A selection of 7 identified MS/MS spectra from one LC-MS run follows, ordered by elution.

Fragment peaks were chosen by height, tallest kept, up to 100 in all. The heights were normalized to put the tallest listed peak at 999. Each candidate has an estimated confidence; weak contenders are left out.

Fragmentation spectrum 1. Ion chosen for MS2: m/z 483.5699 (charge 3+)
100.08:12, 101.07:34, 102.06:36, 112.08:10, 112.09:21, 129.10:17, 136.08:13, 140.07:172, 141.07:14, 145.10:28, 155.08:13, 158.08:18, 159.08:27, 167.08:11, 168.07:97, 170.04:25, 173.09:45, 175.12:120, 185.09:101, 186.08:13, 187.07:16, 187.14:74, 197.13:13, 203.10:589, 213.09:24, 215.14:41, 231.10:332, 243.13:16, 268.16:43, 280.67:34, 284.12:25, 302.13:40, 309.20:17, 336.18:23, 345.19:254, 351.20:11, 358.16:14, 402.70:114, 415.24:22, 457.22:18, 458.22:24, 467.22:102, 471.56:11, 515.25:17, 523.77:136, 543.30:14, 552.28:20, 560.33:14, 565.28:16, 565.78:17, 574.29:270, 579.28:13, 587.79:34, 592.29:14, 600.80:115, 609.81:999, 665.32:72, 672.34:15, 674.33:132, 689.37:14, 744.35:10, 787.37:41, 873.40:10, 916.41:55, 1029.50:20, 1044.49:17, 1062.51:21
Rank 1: TEATLEDEQTRR
Reliability: 99%
Modified residues: none; Molecular formula: C57H97N19O25; Error: -1.7 ppm; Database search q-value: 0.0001; Species: Mus musculus; Precursor neutral mass: 1447.688 Da; Order taken from the database: Q9-R11
Identified fragments:
  609.81 y_10++
  203.10 a_2
  231.10 b_2
  574.29 y_9++
  345.19 y_5++
  523.77 y_8++
  674.33 y_11++
  175.12 y_1
  600.80 y_10-H2O++
  402.70 y_6++
  467.22 y_7++
  187.14 int TL-CO
  665.32 y_11-H2O++
  916.41 y_7-NH3
  173.09 int AT
  787.37 y_6-NH3
  215.14 int TL
  302.13 b_3
  102.06 imm E
  280.67 y_4++
  101.07 imm Q
  145.10 int AT-CO
  284.12 b_3-H2O
  458.22 y_7-H2O++
  213.09 b_2-H2O
  336.18 y_5-H2O++
  415.24 y_3-NH3
  112.09 imm R-NH3
  1029.50 y_8-NH3
  515.25 y_8-NH3++
  565.78 y_9-NH3++
  243.13 int LE
  565.28 y_9-H2O++
  672.34 y_5-NH3
  560.33 y_4
  358.16 int LED
  543.30 y_4-NH3
  689.37 y_5
  197.13 int TL-H2O
  155.08 int AT-H2O

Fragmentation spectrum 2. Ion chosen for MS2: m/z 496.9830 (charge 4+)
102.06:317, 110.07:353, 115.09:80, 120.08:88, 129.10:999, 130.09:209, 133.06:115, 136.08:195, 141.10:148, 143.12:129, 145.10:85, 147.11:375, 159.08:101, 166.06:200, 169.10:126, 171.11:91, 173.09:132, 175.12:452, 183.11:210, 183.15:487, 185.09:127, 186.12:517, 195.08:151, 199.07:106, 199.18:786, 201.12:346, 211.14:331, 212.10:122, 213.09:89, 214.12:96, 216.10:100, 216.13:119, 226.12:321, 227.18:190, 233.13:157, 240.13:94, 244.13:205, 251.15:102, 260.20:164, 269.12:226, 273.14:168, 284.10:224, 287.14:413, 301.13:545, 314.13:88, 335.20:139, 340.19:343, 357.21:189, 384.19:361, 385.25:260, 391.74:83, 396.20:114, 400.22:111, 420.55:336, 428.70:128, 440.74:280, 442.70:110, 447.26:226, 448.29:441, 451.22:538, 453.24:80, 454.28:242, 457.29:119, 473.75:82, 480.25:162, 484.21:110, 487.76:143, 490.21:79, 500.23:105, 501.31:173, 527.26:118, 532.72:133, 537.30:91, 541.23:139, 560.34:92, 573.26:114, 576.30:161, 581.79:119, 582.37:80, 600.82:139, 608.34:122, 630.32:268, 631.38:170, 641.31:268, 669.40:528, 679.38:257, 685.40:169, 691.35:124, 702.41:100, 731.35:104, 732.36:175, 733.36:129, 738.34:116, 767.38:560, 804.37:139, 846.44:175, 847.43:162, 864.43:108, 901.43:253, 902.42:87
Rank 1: NVIHESSESTPYNTNHR
Reliability: 90%
Modified residues: none; Molecular formula: C82H125N27O31; Error: -0.3 ppm; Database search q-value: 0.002; Precursor neutral mass: 1983.903 Da; Order taken from the database: N1-V2, I3-S7, E8-T10, T14-H16
Identified fragments:
  767.38 b_7
  451.22 y_7++
  186.12 a_2
  175.12 y_1
  384.19 b_7++
  110.07 imm H
  102.06 imm E
  641.31 y_5
  901.43 y_7
  136.08 imm Y
  804.37 y_6
  527.26 y_4
  442.70 y_7-NH3++
  214.12 b_2

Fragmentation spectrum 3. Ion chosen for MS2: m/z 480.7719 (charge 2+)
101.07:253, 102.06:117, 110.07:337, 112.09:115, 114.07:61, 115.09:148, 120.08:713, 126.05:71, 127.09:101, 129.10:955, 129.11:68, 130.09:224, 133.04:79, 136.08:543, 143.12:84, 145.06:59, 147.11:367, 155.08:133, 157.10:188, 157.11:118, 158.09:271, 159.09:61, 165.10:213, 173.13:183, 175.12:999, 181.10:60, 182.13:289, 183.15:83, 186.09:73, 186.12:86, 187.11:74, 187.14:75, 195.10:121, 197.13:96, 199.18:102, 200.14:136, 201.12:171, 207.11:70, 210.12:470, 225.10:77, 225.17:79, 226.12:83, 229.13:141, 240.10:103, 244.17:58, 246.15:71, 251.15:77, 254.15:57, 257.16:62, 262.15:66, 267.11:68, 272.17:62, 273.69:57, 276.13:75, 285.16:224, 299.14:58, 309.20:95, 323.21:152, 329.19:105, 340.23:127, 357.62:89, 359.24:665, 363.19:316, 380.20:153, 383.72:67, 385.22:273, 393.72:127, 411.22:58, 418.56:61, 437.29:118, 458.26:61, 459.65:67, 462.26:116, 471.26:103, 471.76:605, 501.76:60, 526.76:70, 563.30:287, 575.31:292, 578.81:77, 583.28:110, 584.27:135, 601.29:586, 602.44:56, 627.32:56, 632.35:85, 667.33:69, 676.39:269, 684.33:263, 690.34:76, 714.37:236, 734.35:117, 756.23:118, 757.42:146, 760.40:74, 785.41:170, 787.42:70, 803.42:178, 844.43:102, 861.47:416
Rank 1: VGQITVSEK
Reliability: 99%
Modified residues: none; Molecular formula: C41H73N11O15; Error: +0.5 ppm; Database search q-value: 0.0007; Species: Mus musculus; Precursor neutral mass: 959.529 Da; Order taken from the database: S7-E8
Identified fragments:
  129.10 a_2
  861.47 y_8
  147.11 y_1
  363.19 y_3
  563.30 y_5
  676.39 y_6
  101.07 imm Q
  285.16 b_3
  130.09 y_1-NH3
  157.10 b_2
  393.72 y_7-H2O++
  102.06 imm E
  462.26 y_4
  787.42 y_7-NH3
  257.16 a_3

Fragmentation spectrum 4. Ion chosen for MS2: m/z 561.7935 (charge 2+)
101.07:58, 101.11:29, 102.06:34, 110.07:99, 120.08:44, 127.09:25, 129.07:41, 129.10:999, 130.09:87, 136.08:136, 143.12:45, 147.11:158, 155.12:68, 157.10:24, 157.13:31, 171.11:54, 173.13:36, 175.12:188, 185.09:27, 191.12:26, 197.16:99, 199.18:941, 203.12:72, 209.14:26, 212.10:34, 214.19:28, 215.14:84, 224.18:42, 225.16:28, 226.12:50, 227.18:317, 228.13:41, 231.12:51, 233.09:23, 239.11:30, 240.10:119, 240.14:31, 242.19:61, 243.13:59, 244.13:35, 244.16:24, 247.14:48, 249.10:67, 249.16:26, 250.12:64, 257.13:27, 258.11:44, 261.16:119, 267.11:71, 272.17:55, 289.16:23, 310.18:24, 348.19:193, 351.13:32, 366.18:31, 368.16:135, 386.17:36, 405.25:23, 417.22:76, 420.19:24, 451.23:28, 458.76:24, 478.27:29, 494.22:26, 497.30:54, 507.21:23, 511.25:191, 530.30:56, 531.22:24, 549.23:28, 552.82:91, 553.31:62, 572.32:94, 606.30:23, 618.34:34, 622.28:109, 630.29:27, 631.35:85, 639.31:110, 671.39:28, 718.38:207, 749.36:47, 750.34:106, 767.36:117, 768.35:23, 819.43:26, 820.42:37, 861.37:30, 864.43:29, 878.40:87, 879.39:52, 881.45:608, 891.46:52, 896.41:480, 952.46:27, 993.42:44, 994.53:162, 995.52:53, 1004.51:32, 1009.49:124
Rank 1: LLEQQYSNK
Reliability: 99%
Modified residues: none; Molecular formula: C49H79N13O17; Error: +0.7 ppm; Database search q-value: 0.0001; Species: Mus musculus; Precursor neutral mass: 1121.572 Da; Order taken from the database: none
Identified fragments:
  129.10 y_1-H2O
  199.18 a_2
  896.41 y_7
  227.18 b_2
  348.19 y_3
  511.25 y_4
  147.11 y_1
  136.08 imm Y
  368.16 int EQQ-H2O
  1009.49 y_8
  261.16 y_2
  767.36 y_6
  639.31 y_5
  622.28 y_5-NH3
  750.34 y_6-NH3
  130.09 y_1-NH3
  878.40 y_7-H2O
  101.07 imm Q
  879.39 y_7-NH3
  749.36 y_6-H2O
  386.17 int EQQ
  244.13 y_2-NH3
  102.06 imm E
  101.11 imm K
  549.23 int EQQY
  494.22 y_4-NH3
  420.19 int QQY

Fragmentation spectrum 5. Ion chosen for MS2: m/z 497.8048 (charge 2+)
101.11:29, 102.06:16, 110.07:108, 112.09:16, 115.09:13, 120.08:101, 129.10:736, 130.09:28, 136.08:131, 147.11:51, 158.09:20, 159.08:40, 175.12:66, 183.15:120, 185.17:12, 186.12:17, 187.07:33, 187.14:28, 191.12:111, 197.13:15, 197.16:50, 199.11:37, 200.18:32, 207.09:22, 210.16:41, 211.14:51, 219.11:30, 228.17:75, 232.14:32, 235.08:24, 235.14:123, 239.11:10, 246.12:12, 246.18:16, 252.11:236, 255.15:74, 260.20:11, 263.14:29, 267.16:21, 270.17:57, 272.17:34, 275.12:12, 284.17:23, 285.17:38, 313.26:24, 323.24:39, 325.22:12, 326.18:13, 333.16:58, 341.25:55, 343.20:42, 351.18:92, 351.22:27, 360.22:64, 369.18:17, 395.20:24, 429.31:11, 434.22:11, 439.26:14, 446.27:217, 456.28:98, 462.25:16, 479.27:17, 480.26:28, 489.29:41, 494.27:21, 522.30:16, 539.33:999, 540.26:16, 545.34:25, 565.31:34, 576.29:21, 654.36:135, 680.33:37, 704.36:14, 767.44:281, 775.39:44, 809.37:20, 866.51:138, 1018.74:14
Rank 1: KVIDPVAPR
Reliability: 99%
Modified residues: none; Molecular formula: C45H79N13O12; Error: -2.1 ppm; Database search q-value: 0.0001; Species: Mus musculus; Precursor neutral mass: 993.595 Da; Order taken from the database: P5-A7
Identified fragments:
  539.33 y_5
  767.44 y_7
  866.51 y_8
  654.36 y_6
  456.28 b_4
  228.17 b_2
  255.15 y_2-NH3
  175.12 y_1
  270.17 y_5++
  341.25 b_3
  211.14 b_2-NH3
  210.16 b_2-H2O
  489.29 precursor-NH3++
  323.24 b_3-H2O
  272.17 y_2
  200.18 a_2
  101.11 a_1
  313.26 a_3
  158.09 y_1-NH3
  522.30 y_5-NH3
  112.09 imm R-NH3
  197.13 int PV
  439.26 b_4-NH3
  326.18 y_3-NH3

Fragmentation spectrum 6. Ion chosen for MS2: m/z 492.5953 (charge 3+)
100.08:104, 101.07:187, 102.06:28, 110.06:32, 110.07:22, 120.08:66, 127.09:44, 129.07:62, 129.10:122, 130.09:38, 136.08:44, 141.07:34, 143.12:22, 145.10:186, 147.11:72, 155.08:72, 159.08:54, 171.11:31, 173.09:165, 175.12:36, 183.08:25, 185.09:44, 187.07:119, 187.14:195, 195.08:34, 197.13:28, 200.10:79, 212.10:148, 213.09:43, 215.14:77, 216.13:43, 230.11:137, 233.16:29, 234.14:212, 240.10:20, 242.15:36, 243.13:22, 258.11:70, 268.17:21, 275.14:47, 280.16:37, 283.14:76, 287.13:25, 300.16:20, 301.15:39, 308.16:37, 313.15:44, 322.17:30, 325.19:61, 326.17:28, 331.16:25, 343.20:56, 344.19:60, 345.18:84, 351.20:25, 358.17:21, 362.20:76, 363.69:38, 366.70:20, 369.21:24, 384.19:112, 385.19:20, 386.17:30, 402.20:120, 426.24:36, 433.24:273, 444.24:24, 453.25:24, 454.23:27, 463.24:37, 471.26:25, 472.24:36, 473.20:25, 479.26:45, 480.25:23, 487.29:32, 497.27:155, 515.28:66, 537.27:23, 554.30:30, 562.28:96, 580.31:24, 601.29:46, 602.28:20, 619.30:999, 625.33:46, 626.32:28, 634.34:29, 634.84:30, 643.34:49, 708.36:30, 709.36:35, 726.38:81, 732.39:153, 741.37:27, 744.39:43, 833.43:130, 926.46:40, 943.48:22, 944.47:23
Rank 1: ATQTLQTLGEAQSK
Reliability: 99%
Modified residues: none; Molecular formula: C61H106N18O24; Error: +0.9 ppm; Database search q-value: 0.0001; Species: Mus musculus; Precursor neutral mass: 1474.764 Da; Order taken from the database: A1-T2
Identified fragments:
  619.30 y_6
  433.24 y_4
  234.14 y_2
  187.14 int TL-CO
  101.07 imm Q
  145.10 a_2
  173.09 b_2
  497.27 b_5-H2O
  732.39 y_7
  212.10 int TQ-H2O
  230.11 int TQ
  833.43 y_8
  129.10 y_1-H2O
  402.20 b_4
  187.07 int GE
  384.19 b_4-H2O
  562.28 y_5
  345.18 y_3-NH3
  726.38 b_7-H2O
  200.10 int AQ
  215.14 int TL
  362.20 y_3
  283.14 b_3-H2O
  155.08 b_2-H2O
  147.11 y_1
  258.11 int GEA
  515.28 b_5
  325.19 int QTL-H2O
  344.19 y_3-H2O
  343.20 int QTL
  159.08 int GE-CO
  643.34 b_6
  625.33 b_6-H2O
  601.29 y_6-H2O
  313.15 int TQT-H2O
  216.13 y_2-H2O
  744.39 b_7
  301.15 b_3
  130.09 y_1-NH3
  242.15 int LQ
  472.24 y_9-H2O++
  487.29 a_5
  171.11 int LG
  386.17 int GEAQ
  197.13 int TL-H2O
  102.06 imm E
  287.13 int AQS
  331.16 int TQT
  471.26 int QTLQ
  444.24 int TQTL
  944.47 y_9-NH3
  143.12 int LG-CO
  943.48 y_9-H2O
  240.10 int GEA-H2O
  366.70 y_7++
  602.28 y_6-NH3
  300.16 int LGE

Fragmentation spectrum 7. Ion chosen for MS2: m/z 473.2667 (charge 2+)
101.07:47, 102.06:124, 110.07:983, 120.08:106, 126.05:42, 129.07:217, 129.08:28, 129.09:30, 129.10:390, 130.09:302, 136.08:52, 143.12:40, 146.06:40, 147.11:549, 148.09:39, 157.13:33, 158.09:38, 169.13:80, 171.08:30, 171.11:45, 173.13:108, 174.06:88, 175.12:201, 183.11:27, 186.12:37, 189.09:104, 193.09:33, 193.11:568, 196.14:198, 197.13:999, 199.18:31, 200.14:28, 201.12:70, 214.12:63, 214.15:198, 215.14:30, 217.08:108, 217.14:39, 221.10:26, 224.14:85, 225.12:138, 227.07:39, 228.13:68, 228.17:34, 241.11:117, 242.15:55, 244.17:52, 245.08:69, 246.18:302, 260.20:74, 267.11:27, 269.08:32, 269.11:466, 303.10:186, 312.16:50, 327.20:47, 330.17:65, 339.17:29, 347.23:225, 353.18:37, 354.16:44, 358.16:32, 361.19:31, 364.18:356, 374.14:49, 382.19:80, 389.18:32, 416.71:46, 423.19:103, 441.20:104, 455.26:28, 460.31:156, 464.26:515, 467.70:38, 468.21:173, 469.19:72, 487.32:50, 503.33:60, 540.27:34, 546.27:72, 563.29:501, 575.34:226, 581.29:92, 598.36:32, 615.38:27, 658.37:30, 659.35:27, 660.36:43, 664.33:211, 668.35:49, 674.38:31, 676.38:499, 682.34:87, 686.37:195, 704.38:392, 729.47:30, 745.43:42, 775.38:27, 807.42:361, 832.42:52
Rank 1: QIEDLTVK
Reliability: 99%
Modified residues: none; Molecular formula: C41H72N10O15; Error: +1.0 ppm; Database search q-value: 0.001; Species: Mus musculus; Precursor neutral mass: 944.519 Da; Order taken from the database: Q1-I2
Identified fragments:
  147.11 y_1
  464.26 precursor-H2O++
  704.38 y_6
  129.10 y_1-H2O
  130.09 y_1-NH3
  246.18 y_2
  575.34 y_5
  347.23 y_3
  214.15 a_2
  686.37 y_6-H2O
  468.21 b_4-H2O
  460.31 y_4
  225.12 b_2-NH3
  102.06 imm E
  581.29 b_5-H2O
  682.34 b_6-H2O
  224.14 b_2-H2O
  469.19 b_4-NH3
  330.17 int DLT
  242.15 b_2
  312.16 int DLT-H2O
  101.07 a_1
  354.16 b_3-NH3
  353.18 b_3-H2O
  228.17 y_2-H2O
  358.16 int IED
Apparently also in the isolation window: HMLPSGFR (2+, m/z 472.74): y_1 175.12, b_2 269.11, b_3 382.19, y_5 563.29, y_6 676.38, y_7 807.42

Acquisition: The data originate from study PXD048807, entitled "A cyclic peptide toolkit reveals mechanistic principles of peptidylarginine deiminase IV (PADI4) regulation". Sample organism: Mus musculus. Sample details: strain: E14 mouse embryonic stem cells; material: cell lysate; genotype: stable expression of human PADI4; extract: cyclic peptide pull-down. Digestion protease: trypsin. Note that the data were acquired on Q Exactive with HCD fragmentation.